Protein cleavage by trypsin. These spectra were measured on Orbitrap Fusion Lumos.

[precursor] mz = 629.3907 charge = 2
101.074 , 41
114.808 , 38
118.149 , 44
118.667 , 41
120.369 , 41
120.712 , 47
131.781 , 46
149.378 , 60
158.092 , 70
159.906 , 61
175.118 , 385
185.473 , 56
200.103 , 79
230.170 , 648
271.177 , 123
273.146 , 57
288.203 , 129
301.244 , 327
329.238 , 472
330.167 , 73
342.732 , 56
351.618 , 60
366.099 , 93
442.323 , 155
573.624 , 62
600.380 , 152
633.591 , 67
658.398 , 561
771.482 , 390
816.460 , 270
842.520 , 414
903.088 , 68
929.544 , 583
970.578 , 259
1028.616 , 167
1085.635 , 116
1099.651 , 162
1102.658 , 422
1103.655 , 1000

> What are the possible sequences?
(tmt)-VLSELAQLR, high

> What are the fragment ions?
* 158.092 = y_1-NH3
* 175.118 = y_1
* 200.103 = internal-AQ
* 230.170 = whole tag
* 271.177 = y_2-NH3
* 288.203 = y_2
* 301.244 = a_1
* 329.238 = b_1
* 330.167 = internal-LSE
* 442.323 = b_2
* 600.380 = y_5
* 658.398 = b_4
* 771.482 = b_5
* 816.460 = y_7
* 842.520 = b_6
* 929.544 = y_8
* 970.578 = b_7

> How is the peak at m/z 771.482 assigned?
At m/z 771.482 the ion is b_5, which denotes the first 5 residues (VLSEL), charge 1+.

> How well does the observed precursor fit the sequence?
Compared with the calculated m/z (629.3900), the error amounts to +1.0 ppm.